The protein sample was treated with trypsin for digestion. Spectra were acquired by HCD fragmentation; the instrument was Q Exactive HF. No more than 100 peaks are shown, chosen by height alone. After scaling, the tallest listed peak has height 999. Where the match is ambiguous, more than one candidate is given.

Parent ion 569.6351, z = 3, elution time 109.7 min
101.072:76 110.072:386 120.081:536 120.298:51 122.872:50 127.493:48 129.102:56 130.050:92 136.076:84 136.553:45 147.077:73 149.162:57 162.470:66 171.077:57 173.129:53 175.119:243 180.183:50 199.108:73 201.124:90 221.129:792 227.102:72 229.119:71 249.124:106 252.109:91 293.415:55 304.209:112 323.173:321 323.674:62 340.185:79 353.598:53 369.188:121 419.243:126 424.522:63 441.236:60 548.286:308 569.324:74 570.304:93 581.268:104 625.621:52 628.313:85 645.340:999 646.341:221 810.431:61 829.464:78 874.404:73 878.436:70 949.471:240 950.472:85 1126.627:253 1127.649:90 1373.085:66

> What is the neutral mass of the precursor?
By the relation M = (m/z − 1.00728) × 3, M is 1705.883 Da.

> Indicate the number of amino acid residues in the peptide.
A total of 15 residues.

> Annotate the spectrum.
- 175.119: y1 +R
- 419.243: y3 +LM
- 548.286: y4 +E
- 645.340: y5 +P
- 323.173: y5++
- 829.464: y7 +AI
- 1126.627: y10 +PSL
- 581.268: b5
- 878.436: b8 +PSL
- 949.471: b9 +A
- 628.313: y5-NH3
- 173.129: int. SL-CO
- 199.108: int. PE-CO
- 201.124: int. SL
- 227.102: int. PE
- 340.185: int. IPE
- 110.072: immonium H
- 323.674: y5++ isotope
- 646.341: y5 isotope
- 950.472: b9 isotope

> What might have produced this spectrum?
LNDTHPSLAIPELMR
ID confidence: 98%
Other contenders: none

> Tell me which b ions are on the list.
b5, b8 and b9.